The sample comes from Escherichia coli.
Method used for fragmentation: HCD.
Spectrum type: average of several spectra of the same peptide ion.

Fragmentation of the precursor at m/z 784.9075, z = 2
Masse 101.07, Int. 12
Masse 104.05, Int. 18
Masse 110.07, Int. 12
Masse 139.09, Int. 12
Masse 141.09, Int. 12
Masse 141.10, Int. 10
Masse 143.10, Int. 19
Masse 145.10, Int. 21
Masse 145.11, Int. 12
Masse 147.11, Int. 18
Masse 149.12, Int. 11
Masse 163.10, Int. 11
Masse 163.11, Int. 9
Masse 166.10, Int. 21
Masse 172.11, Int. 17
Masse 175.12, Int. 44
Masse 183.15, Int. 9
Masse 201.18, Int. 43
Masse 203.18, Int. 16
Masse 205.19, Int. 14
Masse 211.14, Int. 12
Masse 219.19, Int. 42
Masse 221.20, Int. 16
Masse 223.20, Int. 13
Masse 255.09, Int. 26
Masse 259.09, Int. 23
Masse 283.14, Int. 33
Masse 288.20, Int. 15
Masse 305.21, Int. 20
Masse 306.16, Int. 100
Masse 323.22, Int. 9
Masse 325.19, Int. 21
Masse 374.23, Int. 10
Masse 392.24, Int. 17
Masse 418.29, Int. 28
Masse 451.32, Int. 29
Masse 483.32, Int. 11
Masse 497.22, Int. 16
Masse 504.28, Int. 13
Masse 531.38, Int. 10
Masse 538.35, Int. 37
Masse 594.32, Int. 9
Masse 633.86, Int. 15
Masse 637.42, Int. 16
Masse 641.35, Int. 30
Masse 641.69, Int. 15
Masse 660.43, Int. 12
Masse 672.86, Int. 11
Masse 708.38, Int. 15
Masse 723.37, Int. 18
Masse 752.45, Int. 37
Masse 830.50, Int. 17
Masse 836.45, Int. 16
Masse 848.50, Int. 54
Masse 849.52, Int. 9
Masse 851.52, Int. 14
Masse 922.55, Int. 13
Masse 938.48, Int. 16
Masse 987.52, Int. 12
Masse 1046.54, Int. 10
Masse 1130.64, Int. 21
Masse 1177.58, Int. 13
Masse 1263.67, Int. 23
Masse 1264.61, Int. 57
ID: [+304.2054]-SMAEIIQADMR, 99%
Modified residues: an iTRAQ 8-plex tag on the N-terminus
Elemental formula: C58[13C]7H113N18[15N]O21S2
Theoretical neutral mass: 1567.8005 Da
Intensity explained: 25%
Cleavages seen: 7 of 10
Protein match: Nickel-binding periplasmic protein (nikA, P33590)
Location: 377-387
Protein's organism: Escherichia coli
Residues the ladder does not order: I6-D9
Matched peaks: y1 at 175.12; y2 at 306.16; y9 at 1046.54; y10 at 1177.58; b1 at 392.24; b3 at 594.32; b4 at 723.37; b5 at 836.45; b9 at 1263.67; b8-H2O at 1130.64; immonium Q at 101.07; immonium M at 104.05; tag ion at 305.21